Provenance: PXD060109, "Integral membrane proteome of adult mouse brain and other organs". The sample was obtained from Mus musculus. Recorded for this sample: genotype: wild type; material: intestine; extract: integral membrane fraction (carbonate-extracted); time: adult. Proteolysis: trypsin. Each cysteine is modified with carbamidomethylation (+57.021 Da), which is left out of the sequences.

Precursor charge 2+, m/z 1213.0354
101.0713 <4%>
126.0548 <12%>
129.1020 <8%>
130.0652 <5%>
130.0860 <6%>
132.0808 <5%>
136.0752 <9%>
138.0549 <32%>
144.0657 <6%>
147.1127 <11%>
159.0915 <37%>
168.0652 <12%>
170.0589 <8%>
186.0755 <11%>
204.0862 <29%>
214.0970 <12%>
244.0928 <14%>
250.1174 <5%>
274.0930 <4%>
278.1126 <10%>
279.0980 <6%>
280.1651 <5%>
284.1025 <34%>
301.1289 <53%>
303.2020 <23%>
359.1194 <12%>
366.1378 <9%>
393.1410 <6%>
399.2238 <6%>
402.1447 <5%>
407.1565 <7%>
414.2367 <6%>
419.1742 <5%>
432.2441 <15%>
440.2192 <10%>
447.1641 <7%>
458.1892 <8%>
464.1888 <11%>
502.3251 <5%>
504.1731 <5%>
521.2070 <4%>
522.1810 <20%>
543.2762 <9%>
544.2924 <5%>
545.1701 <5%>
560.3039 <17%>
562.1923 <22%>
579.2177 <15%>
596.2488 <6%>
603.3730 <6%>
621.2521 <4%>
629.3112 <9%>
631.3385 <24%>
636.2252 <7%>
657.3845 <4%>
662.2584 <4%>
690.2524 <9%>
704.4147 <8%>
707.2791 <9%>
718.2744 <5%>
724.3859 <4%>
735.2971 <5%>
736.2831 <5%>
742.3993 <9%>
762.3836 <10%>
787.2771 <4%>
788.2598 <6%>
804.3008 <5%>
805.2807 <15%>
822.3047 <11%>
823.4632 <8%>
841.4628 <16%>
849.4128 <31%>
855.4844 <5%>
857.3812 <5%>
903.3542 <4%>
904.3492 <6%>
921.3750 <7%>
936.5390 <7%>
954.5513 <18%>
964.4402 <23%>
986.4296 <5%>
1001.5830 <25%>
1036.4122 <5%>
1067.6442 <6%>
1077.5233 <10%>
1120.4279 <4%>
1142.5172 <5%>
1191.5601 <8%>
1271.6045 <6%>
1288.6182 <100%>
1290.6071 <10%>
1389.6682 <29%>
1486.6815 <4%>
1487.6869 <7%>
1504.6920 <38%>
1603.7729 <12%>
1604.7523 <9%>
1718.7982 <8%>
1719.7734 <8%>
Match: WNYDQDVDTPNLDSMAQEGVK (confident)
PTMs: none
Monoisotopic mass: 2424.0540 Da
Bonds covered: 18 of 20
Source protein: Ectonucleotide pyrophosphatase/phosphodiesterase family member 7 (Enpp7, Q3TIW9)
Taxon: Mus musculus
Observed mass: 2424.056 Da
Residues the ladder does not order: W1-N2, G19-V20
Fragment matches: 1288.6182 = y12; 301.1289 = b2; 1504.6920 = y14; 159.0915 = immonium W; 284.1025 = b2-NH3; 849.4128 = y8; 1389.6682 = y13; 631.3385 = y6; 964.4402 = y9; 303.2020 = y3; 562.1923 = b4-NH3; 522.1810 = int(YDQD); 560.3039 = y5; 805.2807 = b6-NH3; 579.2177 = b4; 432.2441 = y4; 244.0928 = int(DQ); 359.1194 = int(DQD); 1603.7729 = y15; 822.3047 = b6; 464.1888 = b3; 147.1127 = y1; 762.3836 = y7; 1077.5233 = y10; 278.1126 = int(NY); 543.2762 = y5-NH3; 707.2791 = b5; 136.0752 = immonium Y; 690.2524 = b5-NH3; 458.1892 = int(DQDV); 1191.5601 = y11; 1718.7982 = y16; 129.1020 = y1-H2O; 447.1641 = b3-NH3; 921.3750 = b7; 407.1565 = int(YDQ); 1487.6869 = y14-H2O isotope; 904.3492 = b7-NH3; 1271.6045 = y12-NH3; 393.1410 = int(NYD); 130.0860 = y1-NH3; 414.2367 = y4-H2O; 279.0980 = int(YD); 804.3008 = b6-H2O; 250.1174 = int(NY-CO); 1486.6815 = y14-H2O; 1120.4279 = b9-NH3; 903.3542 = b7-H2O; 101.0713 = immonium Q